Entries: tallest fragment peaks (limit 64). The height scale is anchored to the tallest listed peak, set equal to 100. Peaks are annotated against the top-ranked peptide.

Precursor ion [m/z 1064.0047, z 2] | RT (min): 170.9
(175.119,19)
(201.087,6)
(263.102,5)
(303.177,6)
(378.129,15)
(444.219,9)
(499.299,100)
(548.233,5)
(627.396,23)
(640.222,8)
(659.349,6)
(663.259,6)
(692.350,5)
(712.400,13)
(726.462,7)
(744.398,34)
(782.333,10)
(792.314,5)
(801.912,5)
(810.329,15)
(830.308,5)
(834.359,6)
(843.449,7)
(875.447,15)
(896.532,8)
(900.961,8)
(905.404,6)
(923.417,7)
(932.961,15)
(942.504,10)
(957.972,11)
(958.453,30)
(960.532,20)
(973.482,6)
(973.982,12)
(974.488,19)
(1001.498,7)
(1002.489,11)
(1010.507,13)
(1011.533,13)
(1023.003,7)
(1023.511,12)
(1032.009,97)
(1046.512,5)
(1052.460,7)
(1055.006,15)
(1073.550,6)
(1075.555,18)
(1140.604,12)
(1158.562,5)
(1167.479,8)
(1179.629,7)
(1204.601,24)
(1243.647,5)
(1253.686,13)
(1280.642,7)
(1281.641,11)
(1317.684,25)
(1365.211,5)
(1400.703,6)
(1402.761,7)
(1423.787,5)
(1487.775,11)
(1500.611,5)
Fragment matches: 175.12 = y1 +R; 303.18 = y2 +Q; 499.30 = y4 +PV; 627.40 = y5 +K; 1204.60 = y10; 1317.68 = y11 +L; 659.35 = y11^2; 1487.78 = y13 +GL; 744.40 = y13^2; 801.91 = y14^2 +D; 875.45 = y15^2 +F; 932.96 = y16^2 +D; 263.10 = b2 +FD; 378.13 = b3 +D; 640.22 = b5 +FD; 810.33 = b7 +GL; 923.42 = b8 +L; 1500.61 = b13; 1140.60 = y10-CH4SO; 1253.69 = y11-CH4SO; 1423.79 = y13-CH4SO; 712.40 = y13-CH4SO^2; 843.45 = y15-CH4SO^2; 900.96 = y16-CH4SO^2; 792.31 = b7-H2O; 905.40 = b8-H2O; 782.33 = a7; 1032.01 = prec-CH4SO^2; 1055.01 = prec-H2O^2
Candidate peptides:
1) FDDFDGLLDDSM[Oxidation]IKPVQR (prob. 0.99)
Modifications: oxidation on M12 | Monoisotopic mass: 2125.9990 Da | Residues the ladder does not order: F1-D2, G6-L7, D9-I13, P15-V16

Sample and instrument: The sample was digested using trypsin. MS instrument: Q Exactive | fragmentation: HCD.